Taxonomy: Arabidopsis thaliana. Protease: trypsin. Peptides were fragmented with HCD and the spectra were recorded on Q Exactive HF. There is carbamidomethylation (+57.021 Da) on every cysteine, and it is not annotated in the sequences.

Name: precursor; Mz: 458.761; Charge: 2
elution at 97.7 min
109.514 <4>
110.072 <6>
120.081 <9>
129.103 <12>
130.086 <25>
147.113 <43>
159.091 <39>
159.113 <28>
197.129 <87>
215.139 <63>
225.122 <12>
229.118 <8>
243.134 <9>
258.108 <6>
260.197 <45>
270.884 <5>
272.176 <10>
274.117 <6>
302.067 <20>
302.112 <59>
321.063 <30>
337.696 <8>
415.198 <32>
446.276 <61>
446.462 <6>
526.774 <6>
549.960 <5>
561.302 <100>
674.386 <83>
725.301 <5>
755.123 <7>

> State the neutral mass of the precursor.
915.507 Da, calculated as (m/z − 1.00728) × 2.

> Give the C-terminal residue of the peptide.
Lysine, written K.

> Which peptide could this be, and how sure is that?
1) ELLDWLK | 95%

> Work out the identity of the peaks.
129.10 y1-H2O; 130.09 y1-NH3; 147.11 y1; 159.09 imm W; 215.14 a2; 225.12 b2-H2O; 229.12 LD internal; 243.13 b2; 260.20 y2; 274.12 DW-CO internal; 302.11 DW internal; 337.70 y5^2; 415.20 LDW internal; 446.28 y3; 561.30 y4; 674.39 y5

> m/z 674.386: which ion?
The ion y5 accounts for m/z 674.386: the last 5 residues (LDWLK), charge 1+.

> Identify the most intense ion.
m/z 561.302 = y4; the last 4 residues (DWLK), charge 1+.